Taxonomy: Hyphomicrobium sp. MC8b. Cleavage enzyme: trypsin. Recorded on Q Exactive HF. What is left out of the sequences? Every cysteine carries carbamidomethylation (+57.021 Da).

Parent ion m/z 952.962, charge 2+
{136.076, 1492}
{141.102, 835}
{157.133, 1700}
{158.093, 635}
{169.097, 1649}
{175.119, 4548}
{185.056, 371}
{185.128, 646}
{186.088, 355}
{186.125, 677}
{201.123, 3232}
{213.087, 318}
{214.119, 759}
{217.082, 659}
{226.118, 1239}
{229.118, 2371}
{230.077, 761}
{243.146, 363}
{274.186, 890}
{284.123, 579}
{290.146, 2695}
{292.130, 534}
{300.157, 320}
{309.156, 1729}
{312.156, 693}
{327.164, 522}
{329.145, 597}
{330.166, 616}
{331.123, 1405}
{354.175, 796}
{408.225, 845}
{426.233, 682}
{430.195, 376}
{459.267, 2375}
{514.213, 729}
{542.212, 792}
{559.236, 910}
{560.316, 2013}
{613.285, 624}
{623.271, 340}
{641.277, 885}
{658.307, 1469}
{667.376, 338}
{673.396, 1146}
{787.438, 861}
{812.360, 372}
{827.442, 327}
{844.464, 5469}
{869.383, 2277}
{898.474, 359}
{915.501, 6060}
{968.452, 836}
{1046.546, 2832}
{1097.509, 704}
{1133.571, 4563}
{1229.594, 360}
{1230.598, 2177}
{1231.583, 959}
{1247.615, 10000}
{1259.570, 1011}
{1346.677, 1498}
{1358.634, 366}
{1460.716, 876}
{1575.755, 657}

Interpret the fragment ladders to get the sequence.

The precursor m/z of 952.962 at charge 2+ translates to a neutral mass of 1903.909 Da.

The y series goes from the C-terminus, and its starting value is water plus a proton (19.018):
y1 175.119: +156.101 = R
y2 274.186: +99.067 = V
y4 459.267: +185.081 = a gap, perhaps A + N, or G + Q
y5 560.316: +101.049 = T
y6 673.396: +113.080 = L/I
y7 787.438: +114.042 = N
y8 844.464: +57.026 = G
y9 915.501: +71.037 = A
y10 1046.546: +131.045 = M
y11 1133.571: +87.025 = S
y12 1247.615: +114.044 = N
y13 1346.677: +99.062 = V
y14 1460.716: +114.039 = N
y15 1575.755: +115.039 = D
Beyond the last y ion, up to the whole peptide (MH+): 329.16 = a stretch that the mass alone does not identify

b series, read from the N-terminus, beginning at a proton (1.007):
b2 229.118: +228.111 = a gap, perhaps D + L/I, or E + V, or M + P
b3 330.166: +101.048 = T
b5 559.236: +229.070 = a gap, perhaps D + N
b6 658.307: +99.071 = V

From these steps alone: [228.111 Da]TDNVNSMAGNLT[185.081 Da]VR. Any L could be I.

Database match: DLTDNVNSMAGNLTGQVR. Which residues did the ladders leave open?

228.111 = DL (calculated 228.111)
185.081 = GQ (calculated 185.080)
Peptide mass: 1903.906 Da (calculated).

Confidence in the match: firm
Fragment annotation:
- y1, 175.12
- y2, 274.19
- y4, 459.27
- y5, 560.32
- y6, 673.40
- y7, 787.44
- y8, 844.46
- y9, 915.50
- y10, 1046.55
- y11, 1133.57
- y12, 1247.62
- y13, 1346.68
- y14, 1460.72
- y15, 1575.76
- b2, 229.12
- b3, 330.17
- b5, 559.24
- b6, 658.31
- y1-NH3, 158.09
- y8-NH3, 827.44
- y9-NH3, 898.47
- y12-NH3, 1230.60
- b3-H2O, 312.16
- b5-NH3, 542.21
- b6-NH3, 641.28
- a2, 201.12
- int GQ, 186.09
- int NV-CO, 186.13
- int NV, 214.12
- int TD, 217.08
- int DN, 230.08
- int DNV, 329.15
- int TDN, 331.12
- int TDNV, 430.20